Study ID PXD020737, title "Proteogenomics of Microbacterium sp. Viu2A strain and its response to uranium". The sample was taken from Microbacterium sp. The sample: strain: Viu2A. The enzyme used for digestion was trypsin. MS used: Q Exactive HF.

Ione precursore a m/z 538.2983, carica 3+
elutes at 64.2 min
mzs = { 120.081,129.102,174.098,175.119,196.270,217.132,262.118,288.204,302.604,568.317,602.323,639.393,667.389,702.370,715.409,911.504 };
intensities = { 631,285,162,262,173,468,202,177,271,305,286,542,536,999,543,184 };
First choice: RPGTVGVPFPSTEIR, fairly confident, 90%
PTMs: none
Elemental formula: C72H117N21O21
Monoisotopic mass: 1611.8733 Da
Cleavages seen: 5 of 14
Measured neutral mass: 1611.873 Da
Peaks accounted for:
120.081	immonium F
175.119	y(1)
288.204	y(2)
568.317	b(6)
639.393	a(7)
667.389	b(7)
702.370	y(6)
911.504	b(9)